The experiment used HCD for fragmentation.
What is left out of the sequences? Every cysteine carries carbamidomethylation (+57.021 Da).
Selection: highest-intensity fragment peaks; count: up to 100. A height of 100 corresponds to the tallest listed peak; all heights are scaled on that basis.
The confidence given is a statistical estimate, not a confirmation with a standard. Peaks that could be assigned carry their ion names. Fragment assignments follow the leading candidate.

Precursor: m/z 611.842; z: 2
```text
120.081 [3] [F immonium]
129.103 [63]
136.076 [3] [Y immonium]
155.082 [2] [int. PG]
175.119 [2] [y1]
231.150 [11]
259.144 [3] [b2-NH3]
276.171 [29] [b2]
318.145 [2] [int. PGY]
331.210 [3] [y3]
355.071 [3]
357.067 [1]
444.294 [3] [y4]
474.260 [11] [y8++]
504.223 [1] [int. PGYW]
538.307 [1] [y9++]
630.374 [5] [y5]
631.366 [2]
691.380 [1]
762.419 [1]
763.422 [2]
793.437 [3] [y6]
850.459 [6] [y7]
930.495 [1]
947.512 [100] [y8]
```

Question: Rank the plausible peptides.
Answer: FKPGYWIGVR - 99%

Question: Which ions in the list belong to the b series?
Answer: b2.

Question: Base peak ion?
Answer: The m/z 947.512 peak is y8, meaning the last 8 residues (PGYWIGVR), charge 1+.

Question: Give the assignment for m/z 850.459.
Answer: The peak at m/z 850.459 belongs to y7, i.e. the last 7 residues (GYWIGVR), charge 1+.

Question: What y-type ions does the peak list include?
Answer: y1, y3, y4, y5, y6, y7, y8 and y9.